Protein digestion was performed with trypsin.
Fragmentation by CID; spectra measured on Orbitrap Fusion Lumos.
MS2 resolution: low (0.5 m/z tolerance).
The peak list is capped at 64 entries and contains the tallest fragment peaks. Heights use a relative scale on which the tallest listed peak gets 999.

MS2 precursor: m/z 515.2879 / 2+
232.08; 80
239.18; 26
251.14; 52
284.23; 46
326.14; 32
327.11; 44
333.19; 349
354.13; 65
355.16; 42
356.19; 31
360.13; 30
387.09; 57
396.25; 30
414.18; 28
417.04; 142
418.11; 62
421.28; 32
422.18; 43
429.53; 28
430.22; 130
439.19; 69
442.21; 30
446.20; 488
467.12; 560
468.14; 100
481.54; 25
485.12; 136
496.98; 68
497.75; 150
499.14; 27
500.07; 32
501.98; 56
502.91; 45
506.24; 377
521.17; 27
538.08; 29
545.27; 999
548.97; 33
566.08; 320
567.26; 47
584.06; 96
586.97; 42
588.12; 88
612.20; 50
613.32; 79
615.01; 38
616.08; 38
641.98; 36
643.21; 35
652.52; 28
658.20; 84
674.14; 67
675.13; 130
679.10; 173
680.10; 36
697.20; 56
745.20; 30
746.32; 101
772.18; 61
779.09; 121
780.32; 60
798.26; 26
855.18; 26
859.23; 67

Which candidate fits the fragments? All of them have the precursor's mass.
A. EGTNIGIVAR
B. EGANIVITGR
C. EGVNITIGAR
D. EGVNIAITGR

B: EGANIVITGR. Count the b and y ions that match: 2 for A, 13 for B, 2 for C and 8 for D.

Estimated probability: 99%
What each peak is:
232.08,y(2)
333.19,y(3)
354.13,b(4)-H2O
446.20,y(4)
467.12,b(5)-H2O
485.12,b(5)
506.24,prec-H2O^2
545.27,y(5)
584.06,b(6)
658.20,y(6)
697.20,b(7)
798.26,b(8)